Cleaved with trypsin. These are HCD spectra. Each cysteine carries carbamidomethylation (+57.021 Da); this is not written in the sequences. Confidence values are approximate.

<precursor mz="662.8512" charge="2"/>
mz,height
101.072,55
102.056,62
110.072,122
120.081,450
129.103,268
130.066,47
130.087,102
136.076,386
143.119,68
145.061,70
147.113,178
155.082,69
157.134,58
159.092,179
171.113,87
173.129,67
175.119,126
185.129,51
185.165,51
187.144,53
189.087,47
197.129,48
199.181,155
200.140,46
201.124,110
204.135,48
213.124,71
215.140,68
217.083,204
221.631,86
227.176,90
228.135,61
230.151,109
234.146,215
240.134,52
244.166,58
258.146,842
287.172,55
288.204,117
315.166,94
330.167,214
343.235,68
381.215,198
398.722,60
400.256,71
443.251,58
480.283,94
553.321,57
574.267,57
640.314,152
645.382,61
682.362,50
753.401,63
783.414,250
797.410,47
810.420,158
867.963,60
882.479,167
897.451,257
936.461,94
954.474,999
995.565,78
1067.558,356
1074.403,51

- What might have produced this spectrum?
  SGIIGSGLCVFSK
Probability: 99%

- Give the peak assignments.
  immonium F = 120.081; y1-H2O = 129.103; y1-NH3 = 130.087; int. GI-CO = 143.119; b2 = 145.061; y1 = 147.113; int. GI = 171.113; int. II-CO = 199.181; int. II = 227.176; a3 = 230.151; y2 = 234.146; b3-H2O = 240.134; b3 = 258.146; int. IGSG = 315.166; y3 = 381.215; y4 = 480.283; y5 = 640.314; y6 = 753.401; y7 = 810.420; y8 = 897.451; y9-H2O = 936.461; y9 = 954.474; y10 = 1067.558

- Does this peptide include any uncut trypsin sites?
  There are none.